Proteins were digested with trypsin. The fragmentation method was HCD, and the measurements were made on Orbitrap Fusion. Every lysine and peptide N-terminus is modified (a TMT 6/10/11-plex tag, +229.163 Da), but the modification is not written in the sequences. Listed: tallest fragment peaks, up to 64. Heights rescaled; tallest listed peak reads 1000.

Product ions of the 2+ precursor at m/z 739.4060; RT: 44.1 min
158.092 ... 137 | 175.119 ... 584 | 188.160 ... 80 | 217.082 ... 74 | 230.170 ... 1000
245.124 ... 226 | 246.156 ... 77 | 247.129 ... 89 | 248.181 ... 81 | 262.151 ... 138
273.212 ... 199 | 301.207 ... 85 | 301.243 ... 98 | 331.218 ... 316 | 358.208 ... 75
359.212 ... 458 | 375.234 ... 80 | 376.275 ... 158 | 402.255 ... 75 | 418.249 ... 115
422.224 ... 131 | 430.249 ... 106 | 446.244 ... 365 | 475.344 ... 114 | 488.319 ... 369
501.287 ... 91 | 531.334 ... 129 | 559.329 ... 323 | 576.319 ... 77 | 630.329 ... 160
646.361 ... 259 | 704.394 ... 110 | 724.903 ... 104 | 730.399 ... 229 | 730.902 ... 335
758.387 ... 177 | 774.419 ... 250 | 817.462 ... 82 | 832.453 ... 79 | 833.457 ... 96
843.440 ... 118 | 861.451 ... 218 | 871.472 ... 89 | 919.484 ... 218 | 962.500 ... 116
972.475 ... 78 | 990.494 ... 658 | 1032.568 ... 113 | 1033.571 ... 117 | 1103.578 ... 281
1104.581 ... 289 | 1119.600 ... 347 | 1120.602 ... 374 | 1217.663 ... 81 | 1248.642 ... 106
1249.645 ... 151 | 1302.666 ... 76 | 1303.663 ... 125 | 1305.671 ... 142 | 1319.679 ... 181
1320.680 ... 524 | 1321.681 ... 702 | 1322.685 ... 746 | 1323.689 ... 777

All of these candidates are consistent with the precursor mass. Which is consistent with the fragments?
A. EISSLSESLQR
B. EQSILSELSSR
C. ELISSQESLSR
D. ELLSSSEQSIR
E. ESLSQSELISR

(E)

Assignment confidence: 99%
Interpreted peaks: y1 = 175.119, y2 = 262.151, y3 = 375.234, y4 = 488.319, y6 = 704.394, y7 = 832.453, y8 = 919.484, y9 = 1032.568, y10 = 1119.600, b1 = 359.212, b2 = 446.244, b3 = 559.329, b4 = 646.361, b5 = 774.419, b6 = 861.451, b7 = 990.494, b8 = 1103.578, y1-NH3 = 158.092, y2-NH3 = 245.124, y3-NH3 = 358.208, b6-H2O = 843.440, b7-H2O = 972.475, a1 = 331.218, a2 = 418.249, a3 = 531.334, a6 = 833.457, a7 = 962.500, prec-H2O 2+ = 730.399, internal SE = 217.082, whole tag = 230.170, prec-H2O 2+ 13C = 730.902, y9 13C = 1033.571, b8 13C = 1104.581, y10 13C = 1120.602